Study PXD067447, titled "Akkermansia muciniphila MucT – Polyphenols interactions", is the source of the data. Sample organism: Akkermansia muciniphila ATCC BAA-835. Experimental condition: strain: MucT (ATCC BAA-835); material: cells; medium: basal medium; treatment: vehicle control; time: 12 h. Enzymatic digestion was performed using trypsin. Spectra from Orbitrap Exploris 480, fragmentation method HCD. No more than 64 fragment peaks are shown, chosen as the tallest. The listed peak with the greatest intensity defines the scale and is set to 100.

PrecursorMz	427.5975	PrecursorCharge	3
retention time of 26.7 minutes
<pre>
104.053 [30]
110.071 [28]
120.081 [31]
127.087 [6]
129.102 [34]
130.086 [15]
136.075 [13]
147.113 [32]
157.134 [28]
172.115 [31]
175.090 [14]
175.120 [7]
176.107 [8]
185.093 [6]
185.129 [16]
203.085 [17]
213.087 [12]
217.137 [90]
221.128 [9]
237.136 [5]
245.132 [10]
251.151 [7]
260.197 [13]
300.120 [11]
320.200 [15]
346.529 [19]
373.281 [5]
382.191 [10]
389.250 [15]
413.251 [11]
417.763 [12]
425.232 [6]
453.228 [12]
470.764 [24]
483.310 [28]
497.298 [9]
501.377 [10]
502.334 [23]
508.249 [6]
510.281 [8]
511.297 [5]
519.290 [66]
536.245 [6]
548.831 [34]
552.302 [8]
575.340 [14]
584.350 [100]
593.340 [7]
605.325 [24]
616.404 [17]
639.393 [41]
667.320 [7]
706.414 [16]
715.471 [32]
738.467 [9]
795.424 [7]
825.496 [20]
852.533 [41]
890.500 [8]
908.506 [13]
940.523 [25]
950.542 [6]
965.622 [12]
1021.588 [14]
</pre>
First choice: IAMIHVDKLLK
Match probability: 0.99
Other candidates: none
Mods: none | Formula: C59H105N15O14S | Calculated mass: 1279.7686 Da | Matched intensity: 50% | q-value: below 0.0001 | Observed mass: 1279.771 Da
Assignments: 147.113 y1, 260.197 y2, 373.281 y3, 501.377 y4, 616.404 y5, 715.471 y6, 852.533 y7, 965.622 y8, 483.310 y8^2, 548.831 y9^2, 584.350 y10^2, 185.129 b2, 908.506 b8, 1021.588 b9, 511.297 b9^2, 129.102 y1-18, 130.086 y1-17, 417.763 y7-18^2, 575.340 y10-18^2, 890.500 b8-18, 157.134 a2, 175.090 internal-AM-28, 203.085 internal-AM, 237.136 internal-HV, 251.151 internal-IH, 382.191 internal-MIH, 453.228 internal-AMIH, 104.053 imm M, 110.071 imm H
Probably mixed in: MIPDSVHLLTR, charge 3, m/z 427.90; its peaks: 175.120 y1, 245.132 b2, 389.250 y3, 502.334 y4, 639.393 y5, 738.467 y6, 825.496 y7, 940.523 y8